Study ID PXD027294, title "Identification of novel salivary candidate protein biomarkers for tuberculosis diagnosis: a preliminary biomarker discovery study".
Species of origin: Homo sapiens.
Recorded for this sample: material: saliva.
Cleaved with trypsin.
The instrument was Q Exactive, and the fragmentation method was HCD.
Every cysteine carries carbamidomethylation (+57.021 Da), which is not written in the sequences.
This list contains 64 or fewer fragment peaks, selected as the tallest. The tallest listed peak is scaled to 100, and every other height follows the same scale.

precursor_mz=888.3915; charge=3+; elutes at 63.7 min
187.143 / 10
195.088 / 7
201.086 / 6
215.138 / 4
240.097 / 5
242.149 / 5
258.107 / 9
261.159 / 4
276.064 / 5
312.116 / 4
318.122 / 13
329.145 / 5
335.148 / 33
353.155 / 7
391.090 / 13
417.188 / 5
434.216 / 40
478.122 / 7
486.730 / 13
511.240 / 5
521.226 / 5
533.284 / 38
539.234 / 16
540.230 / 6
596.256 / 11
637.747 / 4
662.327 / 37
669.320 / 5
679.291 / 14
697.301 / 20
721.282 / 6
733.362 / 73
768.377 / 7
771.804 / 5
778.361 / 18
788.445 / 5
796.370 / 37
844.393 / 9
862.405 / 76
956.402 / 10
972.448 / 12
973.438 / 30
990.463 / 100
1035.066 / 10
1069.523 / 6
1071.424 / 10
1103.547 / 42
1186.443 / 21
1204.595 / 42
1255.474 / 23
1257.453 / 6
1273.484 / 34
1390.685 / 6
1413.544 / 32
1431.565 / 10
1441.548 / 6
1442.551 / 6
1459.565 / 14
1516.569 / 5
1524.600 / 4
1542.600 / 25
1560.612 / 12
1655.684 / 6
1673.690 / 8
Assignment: HGGTWGTVCDDSWTIQEAEVVCR
Estimated confidence: almost certain, 99%
Molecular formula: C112H167N33O39S2; Monoisotopic mass: 2662.1540 Da; Precursor error: -0.5 ppm; Bond coverage: 19 of 22; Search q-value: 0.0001; Protein: Scavenger receptor cysteine-rich domain-containing protein DMBT1 (DMBT1, Q9UGM3); Position in protein: 1903-1925; Specificity: one end was not made by the enzyme; Residues whose order the peaks leave open: H1-G2, G3-T4, C22-R23
Peaks accounted for:
187.143 int(TI-CO)
195.088 b2
201.086 int(EA)
215.138 int(TI)
240.097 int(QE-H2O)
242.149 int(IQ)
258.107 int(QE)
276.064 int(CD)
318.122 y2-NH3
329.145 int(QEA)
335.148 y2
353.155 b4
391.090 int(CDD)
417.188 y3-NH3
434.216 y3
478.122 int(CDDS)
486.730 y8-H2O^2+
511.240 a5
521.226 b5-H2O
533.284 y4
539.234 b5
596.256 b6
662.327 y5
679.291 b7-H2O
697.301 b7
721.282 b13-H2O^2+
733.362 y6
768.377 a8
771.804 b14-H2O^2+
778.361 b8-H2O
796.370 b8
844.393 y7-H2O
862.405 y7
956.402 b9
972.448 y8-H2O
973.438 y8-NH3
990.463 y8
1071.424 b10
1103.547 y9
1186.443 b11
1204.595 y10
1255.474 b12-H2O
1273.484 b12
1431.565 a13
1441.548 b13-H2O
1442.551 b13-H2O isotope
1459.565 b13
1542.600 b14-H2O
1560.612 b14
1655.684 b15-H2O
1673.690 b15